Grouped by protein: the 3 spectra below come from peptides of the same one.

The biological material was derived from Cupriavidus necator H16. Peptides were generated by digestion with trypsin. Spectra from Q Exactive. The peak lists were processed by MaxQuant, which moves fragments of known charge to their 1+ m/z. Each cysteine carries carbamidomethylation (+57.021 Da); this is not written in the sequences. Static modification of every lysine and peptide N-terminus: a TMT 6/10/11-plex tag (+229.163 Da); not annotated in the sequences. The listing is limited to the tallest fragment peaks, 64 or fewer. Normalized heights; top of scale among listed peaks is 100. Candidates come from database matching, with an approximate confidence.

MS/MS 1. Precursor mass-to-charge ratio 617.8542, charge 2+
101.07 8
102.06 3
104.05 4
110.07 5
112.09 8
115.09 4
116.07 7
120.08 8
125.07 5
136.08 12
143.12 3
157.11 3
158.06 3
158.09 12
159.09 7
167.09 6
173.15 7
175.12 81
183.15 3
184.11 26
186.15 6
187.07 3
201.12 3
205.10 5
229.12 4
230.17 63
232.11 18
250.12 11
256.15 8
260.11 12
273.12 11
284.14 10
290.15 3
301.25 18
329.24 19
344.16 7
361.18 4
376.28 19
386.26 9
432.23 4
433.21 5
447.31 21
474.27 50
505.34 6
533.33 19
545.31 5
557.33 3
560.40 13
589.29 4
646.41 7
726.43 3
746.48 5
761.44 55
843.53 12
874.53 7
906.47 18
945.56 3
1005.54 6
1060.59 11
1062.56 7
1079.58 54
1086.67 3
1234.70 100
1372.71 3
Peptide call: VGFIDIADR
How sure: 0.99
What each peak is:
y(1) 175.12
y(2) 290.15
y(3) 361.18
y(4) 474.27
y(5) 589.29
y(8) 906.47
b(1) 329.24
b(2) 386.26
b(3) 533.33
b(4) 646.41
b(5) 761.44
b(6) 874.53
b(7) 945.56
b(8) 1060.59
y(1)-H2O 157.11
y(1)-NH3 158.09
y(2)-NH3 273.12
y(3)-NH3 344.16
a(1) 301.25
a(3) 505.34
precursor 1234.70
int AD 187.07
int ID-CO 201.12
int GF 205.10
int ID 229.12
int GFID 433.21
R-NH3 immonium 112.09
F immonium 120.08
cleaved tag 230.17

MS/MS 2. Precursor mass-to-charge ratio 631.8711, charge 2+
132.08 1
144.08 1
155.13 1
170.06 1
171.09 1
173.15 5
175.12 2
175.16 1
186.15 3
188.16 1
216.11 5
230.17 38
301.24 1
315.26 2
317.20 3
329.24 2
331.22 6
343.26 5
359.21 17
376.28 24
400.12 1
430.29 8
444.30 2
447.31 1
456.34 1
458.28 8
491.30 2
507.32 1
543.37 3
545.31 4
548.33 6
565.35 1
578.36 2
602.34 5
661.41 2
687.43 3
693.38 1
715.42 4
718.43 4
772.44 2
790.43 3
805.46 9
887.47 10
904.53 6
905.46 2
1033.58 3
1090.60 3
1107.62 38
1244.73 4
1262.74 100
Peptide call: EVSGLGDK
How sure: 0.99
What each peak is:
y(1) 376.28
y(2) 491.30
y(3) 548.33
y(4) 661.41
y(5) 718.43
y(6) 805.46
y(7) 904.53
b(1) 359.21
b(2) 458.28
b(3) 545.31
b(4) 602.34
b(5) 715.42
b(6) 772.44
b(7) 887.47
a(1) 331.22
a(2) 430.29
a(5) 687.43
precursor 1262.74
cleaved tag 230.17

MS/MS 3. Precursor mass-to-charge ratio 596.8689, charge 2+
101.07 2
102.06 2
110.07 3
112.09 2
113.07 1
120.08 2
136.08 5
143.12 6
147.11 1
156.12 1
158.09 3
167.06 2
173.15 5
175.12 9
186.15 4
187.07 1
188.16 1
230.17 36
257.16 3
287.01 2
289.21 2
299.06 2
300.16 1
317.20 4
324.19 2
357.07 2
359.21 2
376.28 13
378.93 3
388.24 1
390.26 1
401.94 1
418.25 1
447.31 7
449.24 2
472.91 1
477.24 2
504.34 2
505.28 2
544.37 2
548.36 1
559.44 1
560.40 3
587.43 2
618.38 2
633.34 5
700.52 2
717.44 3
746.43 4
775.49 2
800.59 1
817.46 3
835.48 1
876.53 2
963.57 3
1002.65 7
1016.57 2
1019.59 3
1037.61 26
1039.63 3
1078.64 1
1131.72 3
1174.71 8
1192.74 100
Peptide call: STSQLAK
How sure: 0.99
What each peak is:
y(1) 376.28
y(2) 447.31
y(3) 560.40
y(5) 775.49
y(6) 876.53
b(1) 317.20
b(2) 418.25
b(3) 505.28
b(4) 633.34
b(5) 746.43
b(6) 817.46
a(1) 289.21
a(2) 390.26
precursor 1192.74
Q immonium 101.07
cleaved tag 230.17

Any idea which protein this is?
Argininosuccinate lyase (argH, Q0K7M0).

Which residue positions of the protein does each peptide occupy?
STSQLAK (2-8), VGFIDIADR (272-280), EVSGLGDK (420-427).

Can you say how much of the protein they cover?
Coverage: 24 of 472 residues, 5%.